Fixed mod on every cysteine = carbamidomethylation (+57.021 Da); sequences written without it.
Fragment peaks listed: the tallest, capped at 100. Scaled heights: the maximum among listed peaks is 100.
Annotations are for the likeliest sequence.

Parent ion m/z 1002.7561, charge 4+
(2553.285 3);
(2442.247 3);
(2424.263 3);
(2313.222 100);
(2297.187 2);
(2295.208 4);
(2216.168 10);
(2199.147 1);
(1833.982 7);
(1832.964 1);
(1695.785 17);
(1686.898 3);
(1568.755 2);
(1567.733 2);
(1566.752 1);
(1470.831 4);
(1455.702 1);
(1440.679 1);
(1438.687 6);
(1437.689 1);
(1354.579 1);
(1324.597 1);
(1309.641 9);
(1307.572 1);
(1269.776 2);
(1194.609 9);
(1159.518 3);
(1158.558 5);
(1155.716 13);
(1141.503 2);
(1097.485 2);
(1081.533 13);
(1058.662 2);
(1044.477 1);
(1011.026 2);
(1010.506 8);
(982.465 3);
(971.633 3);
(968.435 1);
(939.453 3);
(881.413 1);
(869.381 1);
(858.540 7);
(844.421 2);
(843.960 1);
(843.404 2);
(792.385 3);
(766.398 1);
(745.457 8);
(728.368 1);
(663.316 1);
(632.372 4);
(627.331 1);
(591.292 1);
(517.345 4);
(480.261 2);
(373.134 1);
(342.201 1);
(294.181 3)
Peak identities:
* 517.345 = y4
* 632.372 = y5 +D
* 745.457 = y6 +L
* 858.540 = y7 +I
* 971.633 = y8 +L
* 1058.662 = y9 +S
* 1155.716 = y10 +P
* 1269.776 = y11 +N
* 1470.831 = y13 +NS
* 1686.898 = y15 +TD
* 843.960 = y15^2+
* 1833.982 = y16 +F
* 2216.168 = y19 +PVW
* 2313.222 = y20 +P
* 2442.247 = y21 +E
* 342.201 = b3 +VLE
* 792.385 = b7
* 939.453 = b8 +F
* 1010.506 = b9 +A
* 1081.533 = b10 +A
* 1194.609 = b11 +L
* 1309.641 = b12 +D
* 1438.687 = b13 +E
* 1566.752 = b14 +Q
* 1695.785 = b15 +E
* 2199.147 = y19-17
* 2295.208 = y20-18
* 2424.263 = y21-18
* 2553.285 = y22-17
* 1455.702 = y25-17^2+
* 294.181 = internal PPV
* 373.134 = internal DEQ
* 480.261 = internal PPVW
* 627.331 = internal PPVWF
Peptide: VLESPHEFAALDEQEPPVWFTDNSNPSLILDTIKR (almost certain)
Modified residues: none | Theoretical neutral mass: 4006.9953 Da | Share of listed intensity explained: 86% | Bond coverage: 22 of 34 | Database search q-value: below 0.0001 | Protein's organism: Sordaria macrospora | Observed mass: 4006.995 Da

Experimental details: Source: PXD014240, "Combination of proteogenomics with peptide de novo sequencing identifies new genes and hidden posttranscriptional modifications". Material from Sordaria macrospora was analysed. Experimental condition: strain: R19027 (wild type); genotype: wild type; genome: PRJNA391581; material: mycelium; time: 7 days; medium: BMM liquid medium; method: trypsin digestion, pH 8. The protease here was trypsin.